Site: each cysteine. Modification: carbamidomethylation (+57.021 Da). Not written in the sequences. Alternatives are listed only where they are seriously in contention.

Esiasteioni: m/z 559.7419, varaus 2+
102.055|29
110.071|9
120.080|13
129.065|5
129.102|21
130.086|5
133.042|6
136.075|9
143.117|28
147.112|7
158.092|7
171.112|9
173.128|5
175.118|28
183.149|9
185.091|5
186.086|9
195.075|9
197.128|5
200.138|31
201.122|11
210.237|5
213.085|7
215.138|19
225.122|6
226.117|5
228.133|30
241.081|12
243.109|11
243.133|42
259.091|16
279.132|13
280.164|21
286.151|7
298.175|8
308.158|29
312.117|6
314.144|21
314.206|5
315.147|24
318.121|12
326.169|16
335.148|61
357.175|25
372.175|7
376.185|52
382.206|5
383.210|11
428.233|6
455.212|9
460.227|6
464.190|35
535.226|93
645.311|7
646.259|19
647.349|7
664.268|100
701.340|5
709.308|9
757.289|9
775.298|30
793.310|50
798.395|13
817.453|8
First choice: [Gln->pyro-Glu]-QTLEEAECR, probability 99%
Modified residues: cyclisation to pyroglutamate on the N-terminus
Molecular formula: C44H71N13O19S
Precursor error: -1.6 ppm
Cleavages seen: 7 of 8
Protein match: Tropomyosin-like (LOC116303629, A0A6P8IPS3)
Protein positions: 13-21
Observed mass: 1117.469 Da
Stretches of unproven order: Q1-T2
Matched peaks: {"664.27": "y(5)", "535.23": "y(4)", "335.15": "y(2)", "793.31": "y(6)", "243.13": "internal-LE", "464.19": "y(3)", "775.30": "y(6)-18", "102.06": "imm. E", "308.16": "b(3)-18", "175.12": "y(1)", "646.26": "y(5)-18", "215.14": "internal-TL", "326.17": "b(3)", "259.09": "internal-EE", "241.08": "internal-EE-18", "318.12": "y(2)-17", "455.21": "b(4)", "195.08": "b(2)-18", "298.18": "a(3)", "372.18": "internal-LEE", "158.09": "y(1)-17", "213.09": "b(2)", "225.12": "internal-LE-18", "133.04": "imm. C(cam)", "197.13": "internal-TL-18", "185.09": "a(2)"}

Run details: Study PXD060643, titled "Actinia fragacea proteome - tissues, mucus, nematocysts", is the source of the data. Taxonomy: Actinia fragacea. Conditions of this sample: extract: SDT buffer protein extract, trypsin digest. The peptides result from digestion with trypsin. Instrument: Q Exactive HF, HCD.